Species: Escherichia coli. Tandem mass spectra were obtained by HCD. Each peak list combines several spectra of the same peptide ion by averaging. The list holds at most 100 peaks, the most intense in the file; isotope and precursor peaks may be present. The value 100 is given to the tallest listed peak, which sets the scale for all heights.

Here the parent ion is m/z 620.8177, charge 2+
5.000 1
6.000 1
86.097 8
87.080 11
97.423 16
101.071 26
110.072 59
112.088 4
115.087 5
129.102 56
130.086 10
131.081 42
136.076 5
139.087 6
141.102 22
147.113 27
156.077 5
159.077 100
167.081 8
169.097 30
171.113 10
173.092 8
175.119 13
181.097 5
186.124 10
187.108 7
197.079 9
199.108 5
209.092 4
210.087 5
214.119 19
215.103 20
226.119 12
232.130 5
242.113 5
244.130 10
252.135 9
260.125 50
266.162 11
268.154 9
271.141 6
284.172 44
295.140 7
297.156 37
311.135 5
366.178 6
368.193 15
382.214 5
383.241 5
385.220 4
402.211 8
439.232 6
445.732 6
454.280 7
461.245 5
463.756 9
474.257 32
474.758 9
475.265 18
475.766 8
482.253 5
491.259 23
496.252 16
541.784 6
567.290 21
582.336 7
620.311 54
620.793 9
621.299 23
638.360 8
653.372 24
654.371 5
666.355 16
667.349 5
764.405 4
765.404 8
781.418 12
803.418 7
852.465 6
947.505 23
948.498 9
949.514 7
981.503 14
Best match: SATP[Dioxidation]AQAQAVHK
Confidence: near certain
Formula: C51H85N17O19
Intensity explained: 46%
Cleavages seen: 9 of 11
Species: Escherichia coli
Fragment annotation: 159.077 is b2, 110.072 is Imm-H, 129.102 is y1-H2O, 260.125 is b3, 284.172 is y2, 131.081 is a2, 147.113 is y1, 101.071 is Imm-Q, 653.372 is y6, 491.259 is y9(2+), 981.503 is y9, 266.162 is y2-H2O, 130.086 is y1-NH3, 171.113 is AV internal, 173.092 is AT internal, 582.336 is y5, 454.280 is y4, 541.784 is y10(2+), 271.141 is AQA internal, 852.465 is y8, 654.371 is y6 iso1, 242.113 is b3-H2O, 232.130 is a3, 383.241 is y3, 764.405 is y7-NH3